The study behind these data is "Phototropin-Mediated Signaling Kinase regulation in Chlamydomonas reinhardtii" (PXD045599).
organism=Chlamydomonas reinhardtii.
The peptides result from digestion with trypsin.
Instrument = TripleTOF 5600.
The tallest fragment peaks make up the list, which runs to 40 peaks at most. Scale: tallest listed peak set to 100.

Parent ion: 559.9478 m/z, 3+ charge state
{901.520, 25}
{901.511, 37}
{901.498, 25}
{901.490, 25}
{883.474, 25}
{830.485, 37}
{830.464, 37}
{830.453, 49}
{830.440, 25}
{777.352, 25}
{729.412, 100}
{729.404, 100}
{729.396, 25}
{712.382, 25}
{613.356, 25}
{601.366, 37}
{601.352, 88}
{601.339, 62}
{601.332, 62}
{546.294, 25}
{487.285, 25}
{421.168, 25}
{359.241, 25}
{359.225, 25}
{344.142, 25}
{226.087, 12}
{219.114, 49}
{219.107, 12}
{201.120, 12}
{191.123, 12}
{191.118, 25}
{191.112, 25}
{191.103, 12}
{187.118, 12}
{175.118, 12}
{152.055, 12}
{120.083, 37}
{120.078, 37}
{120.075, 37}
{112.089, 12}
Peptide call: FASDLDQATQNQLAR
Match probability: 0.99
Mods: none | Molecular formula: C70H112N22O26 | Theoretical neutral mass: 1676.8118 Da | Matched intensity: 38% | Cleavages seen: 8 of 14 | Observed mass: 1676.822 Da | Cleavage: one end was not made by the enzyme
Identified fragments:
{901.520, 25} [unknown]
{901.511, 37} [unknown]
{901.498, 25} [unknown]
{901.490, 25} [y8]
{883.474, 25} [y8-H2O]
{830.485, 37} [unknown]
{830.464, 37} [unknown]
{830.453, 49} [y7]
{830.440, 25} [unknown]
{777.352, 25} [b7]
{729.412, 100} [unknown]
{729.404, 100} [y6]
{729.396, 25} [unknown]
{712.382, 25} [y6-NH3]
{613.356, 25} [unknown]
{601.366, 37} [unknown]
{601.352, 88} [unknown]
{601.339, 62} [y5]
{601.332, 62} [unknown]
{546.294, 25} [unknown]
{487.285, 25} [unknown]
{421.168, 25} [b4]
{359.241, 25} [y3]
{359.225, 25} [unknown]
{344.142, 25} [unknown]
{226.087, 12} [unknown]
{219.114, 49} [b2]
{219.107, 12} [unknown]
{201.120, 12} [unknown]
{191.123, 12} [unknown]
{191.118, 25} [a2]
{191.112, 25} [unknown]
{191.103, 12} [unknown]
{187.118, 12} [unknown]
{175.118, 12} [y1]
{152.055, 12} [unknown]
{120.083, 37} [immonium F]
{120.078, 37} [unknown]
{120.075, 37} [unknown]
{112.089, 12} [immonium R-NH3]